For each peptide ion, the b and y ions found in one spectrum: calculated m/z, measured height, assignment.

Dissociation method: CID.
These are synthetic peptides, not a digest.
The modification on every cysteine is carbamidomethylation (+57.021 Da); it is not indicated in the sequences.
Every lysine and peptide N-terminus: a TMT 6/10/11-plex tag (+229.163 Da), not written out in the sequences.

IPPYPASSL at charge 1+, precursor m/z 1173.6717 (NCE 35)
377.203 3 y4
474.256 4 y5
637.319 2 y6
700.423 7 b4
734.372 2 y7
797.476 8 b5
831.425 100 y8
868.513 1 b6
955.545 2 b7
1042.577 8 b8

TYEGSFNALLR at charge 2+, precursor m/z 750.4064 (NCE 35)
288.203 4 y2
331.218 29 b1
401.287 6 y3
410.737 2 y7 2+
472.324 8 y4
494.281 23 b2
585.301 1 y10 2+
586.367 8 y5
623.324 82 b3
680.345 14 b4
733.436 17 y6
767.377 26 b5
820.468 10 y7
877.489 100 y8
914.446 15 b6
1006.532 41 y9
1028.489 25 b7
1099.526 54 b8
1169.595 65 y10
1212.610 48 b9
1325.694 45 b10

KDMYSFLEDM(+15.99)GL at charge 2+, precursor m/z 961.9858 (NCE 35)
451.186 1 y4
587.428 3 b1
615.833 8 b6 2+
672.375 13 b7 2+
693.312 2 y6
702.455 16 b2
736.897 26 b8 2+
794.410 100 b9 2+
833.496 3 b3
840.381 3 y7
867.928 22 b10 2+
896.439 20 b11 2+
927.413 2 y8
996.559 6 b4
1083.591 4 b5
1090.476 1 y9
1221.517 3 y10
1230.659 5 b6
1343.743 7 b7
1472.786 5 b8
1587.813 3 b9

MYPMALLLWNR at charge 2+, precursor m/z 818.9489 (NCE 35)
361.211 34 b1
475.241 5 y3
524.274 37 b2
588.325 6 y4
621.327 1 b3
701.409 7 y5
752.367 10 b4
823.404 12 b5
885.531 7 y7
936.488 22 b6
1016.571 5 y8
1049.573 21 b7
1113.624 100 y9
1162.657 21 b8
1276.687 40 y10
1348.736 2 b9
1462.779 5 b10

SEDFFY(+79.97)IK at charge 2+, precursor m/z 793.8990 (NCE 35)
317.202 4 b1
376.276 26 y1
446.245 13 b2
489.360 14 y2
561.272 100 b3
708.340 13 b4
732.389 10 y3
855.409 11 b5
879.458 16 y4
1026.526 86 y5
1098.438 11 b6
1141.553 14 y6
1211.522 19 b7
1270.596 1 y7

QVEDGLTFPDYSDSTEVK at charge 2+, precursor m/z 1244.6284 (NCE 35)
358.229 5 b1
376.276 7 y1
457.297 8 b2
475.344 11 y2
586.340 16 b3
604.387 6 y3
701.367 89 b4
705.434 4 y4
758.388 17 b5
792.466 49 y5
871.472 30 b6
907.493 7 y6
972.520 28 b7
994.525 15 y7
1119.588 36 b8
1157.589 65 y8
1216.641 1 b9
1272.616 5 y9
1331.668 36 b10
1369.668 100 y10
1494.731 5 b11
1516.737 26 y11
1581.763 2 b12
1617.785 23 y12
1696.790 20 b13
1730.869 3 y13
1783.822 1 b14
1787.890 53 y14
1884.870 2 b15
1902.917 6 y15

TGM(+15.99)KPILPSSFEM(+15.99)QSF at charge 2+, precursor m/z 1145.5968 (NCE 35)
817.473 6 b11 2+
881.994 10 b12 2+
891.355 3 y7
892.533 23 b4
955.512 10 b13 2+
978.387 3 y8
1019.541 13 b14 2+
1063.057 26 b15 2+
1075.440 77 y9
1102.669 32 b6
1188.524 19 y10
1215.754 100 b7
1398.661 16 y12
1399.838 16 b9
1486.870 3 b10
1633.939 3 b11
1762.981 6 b12

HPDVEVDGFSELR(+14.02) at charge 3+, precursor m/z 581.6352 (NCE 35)
189.135 3 y1
290.158 20 b3 2+
302.219 12 y2
333.184 2 y5 2+
339.692 24 b4 2+
367.229 25 b1
404.214 100 b5 2+
419.209 2 y7 2+
431.261 15 y3
453.748 54 b6 2+
464.282 1 b2
468.743 10 y8 2+
511.261 67 b7 2+
518.293 38 y4
533.264 3 y9 2+
539.772 40 b8 2+
613.306 16 b9 2+
656.822 7 b10 2+
665.362 20 y5
678.377 13 b4
688.838 21 y12 2+
721.344 12 b11 2+
722.383 54 y6
777.885 6 b12 2+
807.420 24 b5
837.410 71 y7
906.488 5 b6
936.479 18 y8
1021.515 1 b7
1065.521 5 y9
1078.537 2 b8
1164.589 1 y10

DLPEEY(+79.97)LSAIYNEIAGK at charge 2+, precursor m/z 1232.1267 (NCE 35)
345.197 7 b1
376.276 22 y1
433.297 14 y2
458.281 34 b2
504.334 20 y3
555.334 6 b3
568.829 4 y8 2+
604.348 5 y9 2+
617.418 13 y4
647.864 3 y10 2+
684.377 20 b4
704.406 4 y11 2+
746.461 14 y5
813.419 27 b5
825.921 12 y12 2+
860.504 27 y6
890.442 16 y13 2+
954.963 15 y14 2+
1003.490 7 y15 2+
1023.567 83 y7
1056.449 28 b6
1060.032 23 y16 2+
1136.651 80 y8
1169.533 100 b7
1207.688 79 y9
1256.565 30 b8
1294.720 53 y10
1327.602 33 b9
1407.804 26 y11
1440.686 54 b10
1603.749 23 b11
1650.834 17 y12
1717.792 11 b12
1779.877 9 y13
1846.835 11 b13
1908.919 9 y14
1959.919 12 b14

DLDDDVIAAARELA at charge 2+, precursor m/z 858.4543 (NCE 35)
345.197 24 b1
457.277 1 y9 2+
458.281 7 b2
488.283 3 y4
559.320 6 y5
572.304 3 y11 2+
573.308 54 b3
630.357 10 y6
688.335 65 b4
692.867 27 b11 2+
701.394 20 y7
757.388 35 b12 2+
803.362 100 b5
814.478 51 y8
902.430 37 b6
913.547 95 y9
1015.515 26 b7
1028.573 62 y10
1086.552 21 b8
1143.600 53 y11
1157.589 12 b9
1228.626 6 b10
1258.627 12 y12
1371.711 21 y13

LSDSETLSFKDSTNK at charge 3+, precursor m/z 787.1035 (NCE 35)
343.254 12 b1
376.276 14 y1
430.286 3 b2
490.319 8 y2
545.313 61 b3
575.845 5 y6 2+
591.366 8 y3
632.345 4 b4
649.379 13 y7 2+
678.398 71 y4
692.895 22 y8 2+
749.438 12 y9 2+
761.388 17 b5
793.425 9 y5
799.961 14 y10 2+
841.456 99 b11 2+
862.436 8 b6
864.483 7 y11 2+
884.972 9 b12 2+
907.999 100 y12 2+
935.496 4 b13 2+
965.512 9 y13 2+
975.520 7 b7
992.517 18 b14 2+
1009.028 42 y14 2+
1062.552 7 b8
1150.683 4 y6
1209.620 1 b9
1297.752 1 y7
1384.784 4 y8

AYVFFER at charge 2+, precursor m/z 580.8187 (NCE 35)
175.119 21 y1
301.207 20 b1
304.162 4 y2
451.230 4 y3
464.271 31 b2
563.339 65 b3
598.298 12 y4
697.367 20 y5
710.407 91 b4
857.476 62 b5
860.430 41 y6
986.518 100 b6